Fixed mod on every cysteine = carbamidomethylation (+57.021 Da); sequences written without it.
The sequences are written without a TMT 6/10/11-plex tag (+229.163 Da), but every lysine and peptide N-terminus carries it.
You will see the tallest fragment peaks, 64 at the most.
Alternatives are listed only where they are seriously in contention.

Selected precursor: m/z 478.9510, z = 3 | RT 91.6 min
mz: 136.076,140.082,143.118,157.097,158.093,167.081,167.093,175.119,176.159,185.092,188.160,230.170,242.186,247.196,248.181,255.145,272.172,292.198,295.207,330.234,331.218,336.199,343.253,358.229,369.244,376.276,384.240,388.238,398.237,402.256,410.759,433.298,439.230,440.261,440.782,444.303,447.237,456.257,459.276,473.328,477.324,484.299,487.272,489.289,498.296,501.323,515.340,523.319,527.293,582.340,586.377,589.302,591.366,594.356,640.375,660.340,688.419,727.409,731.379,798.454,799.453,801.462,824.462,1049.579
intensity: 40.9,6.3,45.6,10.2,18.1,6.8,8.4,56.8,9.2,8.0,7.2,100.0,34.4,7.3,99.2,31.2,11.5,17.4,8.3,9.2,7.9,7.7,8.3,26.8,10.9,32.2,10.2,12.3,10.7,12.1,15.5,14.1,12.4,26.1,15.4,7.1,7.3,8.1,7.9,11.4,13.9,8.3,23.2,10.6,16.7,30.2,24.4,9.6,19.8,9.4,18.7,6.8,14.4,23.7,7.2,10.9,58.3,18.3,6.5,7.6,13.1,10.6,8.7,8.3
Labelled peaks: [(175.119, "y1"), (272.172, "y2"), (440.261, "y4"), (527.293, "y5"), (640.375, "y6"), (727.409, "y7"), (824.462, "y8"), (1049.579, "y11"), (398.237, "b6++"), (498.296, "b8++"), (582.340, "b10++"), (158.093, "y1-NH3"), (255.145, "y2-NH3"), (523.319, "b3-NH3"), (594.356, "b4-NH3"), (489.289, "b8-H2O++"), (230.170, "cleaved tag")]
Best match: RPGAPSLSPAPR [0.99]
PTMs: only the fixed ones
Molecular formula: C60[13C]4H108N19[15N]O17
Calculated mass: 1433.8306 Da
Precursor mass error: +0.4 ppm
Bond coverage: 8 of 11
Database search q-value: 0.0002
Taxon: Homo sapiens
Neutral mass: 1433.831 Da
Residues whose order the peaks leave open: P2-A4, P9-A10

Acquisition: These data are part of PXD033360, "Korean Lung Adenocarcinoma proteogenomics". Derived from Homo sapiens. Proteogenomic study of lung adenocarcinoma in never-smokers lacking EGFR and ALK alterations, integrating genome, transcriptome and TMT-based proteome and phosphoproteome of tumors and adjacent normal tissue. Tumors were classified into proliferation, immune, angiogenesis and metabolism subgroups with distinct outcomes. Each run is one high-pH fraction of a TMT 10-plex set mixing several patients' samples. The proteins underwent trypsin digestion. Instrument used: Q Exactive. Fragmentation used: HCD.